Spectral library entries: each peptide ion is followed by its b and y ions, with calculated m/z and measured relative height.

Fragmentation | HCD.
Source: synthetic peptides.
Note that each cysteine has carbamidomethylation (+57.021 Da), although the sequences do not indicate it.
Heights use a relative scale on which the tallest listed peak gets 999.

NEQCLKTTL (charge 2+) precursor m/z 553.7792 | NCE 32
132.102 | 569 y1
233.150 | 759 y2
244.093 | 939 b2
334.197 | 160 y3
372.151 | 599 b3
387.184 | 40 b6++
437.708 | 40 b7++
462.292 | 999 y4
532.182 | 360 b4
575.376 | 509 y5
645.266 | 180 b5
735.407 | 899 y6
773.361 | 50 b6
863.466 | 420 y7
874.409 | 300 b7
975.456 | 130 b8
992.508 | 50 y8

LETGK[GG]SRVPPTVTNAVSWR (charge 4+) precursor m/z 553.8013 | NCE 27
175.119 | 100 y1
243.134 | 280 b2
274.153 | 40 y4++
296.163 | 30 b7+++
344.182 | 50 b3
361.198 | 120 y2
361.537 | 30 b9+++
366.693 | 40 y6++
393.888 | 20 b10+++
401.203 | 40 b4
417.217 | 100 y7++
448.230 | 999 y3
493.275 | 60 b8++
494.275 | 40 b13+++
532.290 | 40 b14+++
541.801 | 50 b9++
547.299 | 749 y4
555.969 | 60 b15+++
590.328 | 50 b10++
614.328 | 50 y11++
618.336 | 450 y5
640.852 | 490 b11++
643.341 | 40 b5
690.386 | 380 b12++
730.373 | 40 b6
732.379 | 649 y6
740.910 | 210 b13++
741.912 | 30 y13++
797.931 | 230 b14++
833.426 | 420 y7
932.495 | 30 y8
985.543 | 190 b8

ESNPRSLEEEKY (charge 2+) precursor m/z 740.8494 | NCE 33
182.081 | 90 y1
310.176 | 509 y2
331.125 | 30 b3
428.178 | 40 b4
439.219 | 110 y3
568.261 | 60 y4
575.791 | 60 y9++
584.279 | 100 b5
650.312 | 40 b11++
671.311 | 60 b6
784.395 | 150 b7
897.420 | 30 y7
913.437 | 559 b8
1042.480 | 879 b9
1150.574 | 90 y9
1171.523 | 999 b10
1299.618 | 80 b11

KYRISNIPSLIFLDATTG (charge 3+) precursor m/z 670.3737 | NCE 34
177.087 | 999 y2
278.135 | 100 y3
381.716 | 110 b6++
438.259 | 320 b7++
448.267 | 20 b3
486.785 | 60 b8++
530.301 | 200 b9++
561.351 | 10 b4
586.843 | 579 b10++
643.385 | 779 b11++
648.383 | 10 b5
716.919 | 430 b12++
762.426 | 180 b6
773.461 | 120 b13++
830.975 | 220 b14++
859.478 | 50 y16++
866.493 | 70 b15++
875.510 | 340 b7
917.017 | 20 b16++
972.562 | 10 b8
1059.595 | 30 b9
1172.679 | 70 b10
1285.763 | 40 b11
1432.831 | 10 b12

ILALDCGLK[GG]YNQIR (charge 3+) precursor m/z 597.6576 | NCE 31
175.119 | 310 y1
227.175 | 659 b2
288.203 | 140 y2
298.213 | 200 b3
416.262 | 150 y3
468.257 | 120 y6++
524.799 | 50 y7++
530.305 | 330 y4
553.309 | 90 y8++
633.325 | 739 y9++
690.838 | 669 y10++
693.368 | 809 y5
743.376 | 60 b7
747.380 | 430 y11++
782.899 | 999 y12++
839.441 | 400 y13++
935.506 | 519 y6
1048.590 | 130 y7
1105.611 | 360 y8
1265.642 | 80 y9
1380.669 | 120 y10

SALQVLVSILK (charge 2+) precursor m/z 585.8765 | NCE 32
147.113 | 380 y1
159.076 | 390 b2
260.197 | 240 y2
272.160 | 290 b3
373.281 | 110 y3
400.219 | 180 b4
450.300 | 30 y8++
460.313 | 440 y4
499.287 | 110 b5
506.842 | 40 y9++
559.381 | 370 y5
612.372 | 40 b6
672.465 | 859 y6
771.534 | 999 y7
899.592 | 579 y8
1012.677 | 160 y9

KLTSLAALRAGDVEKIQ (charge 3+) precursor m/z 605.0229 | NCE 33
147.076 | 999 y1
242.186 | 80 b2
260.160 | 220 y2
343.234 | 20 b3
388.255 | 70 y3
517.298 | 20 y4
543.350 | 20 b5
599.351 | 200 b12++
616.366 | 30 y5
635.859 | 70 y12++
648.885 | 40 b13++
692.401 | 40 y13++
713.407 | 280 b14++
735.917 | 70 y14++
777.454 | 120 b15++
786.441 | 250 y15++
833.996 | 50 b16++
842.983 | 100 y16++

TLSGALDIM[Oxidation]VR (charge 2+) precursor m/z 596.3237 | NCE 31
175.119 | 50 y1
215.139 | 450 b2
274.187 | 20 y2
302.171 | 70 b3
359.193 | 10 b4
381.713 | 20 y6++
421.223 | 80 y3
430.230 | 40 b5
489.258 | 20 y9++
534.307 | 190 y4
649.334 | 360 y5
762.418 | 320 y6
833.455 | 100 y7
890.476 | 260 y8
977.508 | 999 y9

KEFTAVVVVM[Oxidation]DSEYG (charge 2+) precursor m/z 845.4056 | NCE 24
239.103 | 859 y2
405.213 | 80 b3
506.261 | 150 b4
577.298 | 160 b5
618.321 | 90 b11++
661.837 | 130 b12++
676.366 | 719 b6
717.240 | 210 y6
726.358 | 160 b13++
775.435 | 999 b7
816.308 | 310 y7
874.503 | 809 b8
915.376 | 170 y8
973.572 | 509 b9
1014.445 | 150 y9
1120.607 | 150 b10
1235.634 | 130 b11
1322.666 | 100 b12
1451.709 | 490 b13

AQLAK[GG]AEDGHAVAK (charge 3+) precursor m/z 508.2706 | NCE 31
147.113 | 190 y1
200.103 | 999 b2
218.150 | 240 y2
263.161 | 30 y5++
291.672 | 100 y6++
313.187 | 170 b3
317.218 | 100 y3
349.185 | 80 y7++
384.224 | 30 b4
388.255 | 140 y4
413.706 | 30 y8++
449.225 | 140 y9++
568.278 | 20 b10++
570.294 | 559 y10++
582.336 | 140 y6
603.797 | 50 b11++
605.812 | 709 y11++
653.331 | 220 b12++
662.354 | 909 y12++
697.363 | 260 y7
826.405 | 220 y8
897.442 | 490 y9
1139.580 | 40 y10

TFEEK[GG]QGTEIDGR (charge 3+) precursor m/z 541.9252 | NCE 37
175.119 | 90 y1
232.140 | 999 y2
249.123 | 350 b2
347.167 | 380 y3
378.166 | 80 b3
460.251 | 400 y4
559.283 | 40 y9++
589.294 | 420 y5
690.342 | 240 y6
747.363 | 849 y7
875.422 | 420 y8
1117.560 | 50 y9